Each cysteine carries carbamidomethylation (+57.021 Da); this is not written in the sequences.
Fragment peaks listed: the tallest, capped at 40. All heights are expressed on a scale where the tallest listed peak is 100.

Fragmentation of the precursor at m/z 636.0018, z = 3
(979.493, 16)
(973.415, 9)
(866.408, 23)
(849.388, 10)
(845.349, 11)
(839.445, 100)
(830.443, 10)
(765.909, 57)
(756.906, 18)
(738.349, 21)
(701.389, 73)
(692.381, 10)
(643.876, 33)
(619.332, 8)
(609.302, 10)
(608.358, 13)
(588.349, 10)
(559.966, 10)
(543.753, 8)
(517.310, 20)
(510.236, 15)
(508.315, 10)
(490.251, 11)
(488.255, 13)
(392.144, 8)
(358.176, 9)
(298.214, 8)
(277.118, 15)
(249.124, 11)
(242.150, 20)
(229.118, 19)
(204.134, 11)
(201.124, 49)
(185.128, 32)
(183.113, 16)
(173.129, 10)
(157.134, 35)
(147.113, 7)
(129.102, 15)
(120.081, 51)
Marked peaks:
147.11,y1 +K
204.13,y2 +G
508.32,y9(2+)
608.36,y11(2+) +AE
643.88,y12(2+) +A
701.39,y13(2+) +D
765.91,y14(2+) +E
839.45,y15(2+) +F
559.97,y15(3+)
229.12,b2 +EV
129.10,y1-18
692.38,y13-18(2+)
756.91,y14-18(2+)
830.44,y15-18(2+)
358.18,b3-18
201.12,a2
249.12,internal-FE-28
277.12,internal-FE
392.14,internal-FED
120.08,imm. F
Interpretation: EVFEDAAEIRLVSKDGK
Reliability: 99%
PTMs: none; Calculated mass: 1904.9844 Da; Precursor mass error: -0.4 ppm; Cleavages seen: 8 of 16; Source protein: Nucleolin (NCL, P19338); Neutral mass: 1904.984 Da

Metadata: Sample: Homo sapiens. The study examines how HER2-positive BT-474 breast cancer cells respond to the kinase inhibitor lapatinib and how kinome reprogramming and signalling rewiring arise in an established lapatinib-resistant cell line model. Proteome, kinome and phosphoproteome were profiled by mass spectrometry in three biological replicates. The sample: material: cultured breast cancer cells. The digesting enzyme was trypsin. Peptides were fragmented with HCD.